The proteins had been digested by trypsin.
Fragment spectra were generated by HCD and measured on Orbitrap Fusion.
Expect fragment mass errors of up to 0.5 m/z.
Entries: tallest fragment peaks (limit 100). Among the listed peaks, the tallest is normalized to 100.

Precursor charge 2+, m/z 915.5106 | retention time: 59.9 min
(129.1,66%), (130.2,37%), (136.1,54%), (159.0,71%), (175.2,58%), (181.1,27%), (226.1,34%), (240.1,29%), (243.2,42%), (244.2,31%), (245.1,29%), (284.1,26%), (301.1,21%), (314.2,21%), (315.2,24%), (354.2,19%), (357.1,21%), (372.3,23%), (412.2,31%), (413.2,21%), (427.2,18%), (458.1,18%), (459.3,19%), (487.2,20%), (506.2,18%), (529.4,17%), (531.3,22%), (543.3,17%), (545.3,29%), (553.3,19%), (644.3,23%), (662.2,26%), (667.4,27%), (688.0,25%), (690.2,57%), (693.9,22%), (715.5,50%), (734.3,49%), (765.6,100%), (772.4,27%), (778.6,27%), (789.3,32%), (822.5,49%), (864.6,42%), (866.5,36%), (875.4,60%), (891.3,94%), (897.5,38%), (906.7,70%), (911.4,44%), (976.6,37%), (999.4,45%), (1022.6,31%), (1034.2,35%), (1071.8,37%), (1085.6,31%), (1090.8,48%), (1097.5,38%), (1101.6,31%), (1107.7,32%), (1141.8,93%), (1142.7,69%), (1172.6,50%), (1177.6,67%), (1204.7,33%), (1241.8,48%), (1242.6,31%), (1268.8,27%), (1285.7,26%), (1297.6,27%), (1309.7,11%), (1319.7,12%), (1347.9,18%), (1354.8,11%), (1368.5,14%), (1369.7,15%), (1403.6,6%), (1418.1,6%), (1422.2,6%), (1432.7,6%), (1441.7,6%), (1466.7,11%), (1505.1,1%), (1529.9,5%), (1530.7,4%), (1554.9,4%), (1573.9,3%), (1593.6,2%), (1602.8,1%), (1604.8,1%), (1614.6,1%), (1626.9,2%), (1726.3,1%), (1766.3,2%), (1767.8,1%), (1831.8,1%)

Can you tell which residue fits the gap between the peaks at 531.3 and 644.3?
The residue matching the gap of 113.0 is leucine or isoleucine (L/I), residue mass 113.1.

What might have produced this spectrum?
SVNPFLADVDKLKLDR
Estimated confidence: 0.99

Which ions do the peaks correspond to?
159.0	a2
175.2	y1
284.1	b3-NH3
301.1	b3
531.3	y4
545.3	b5
644.3	y5
765.6	y13++
772.4	y6
822.5	y14++
906.7	p-H2O++
1101.6	y9
1172.6	y10
1268.8	y11-NH3
1285.7	y11
1432.7	y12
1529.9	y13
1626.9	y14-NH3

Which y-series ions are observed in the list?
y1, y4, y5, y6, y9, y10, y11, y12, y13 and y14.

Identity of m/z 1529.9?
The signal at m/z 1529.9 corresponds to y13, namely the last 13 residues (PFLADVDKLKLDR), charge 1+.

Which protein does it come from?
Cytoskeleton-associated protein 5 (Ckap5, A2AGT5), residues 474 to 489.

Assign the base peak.
The peak at m/z 765.6 is y13++: the last 13 residues (PFLADVDKLKLDR), charge 2+.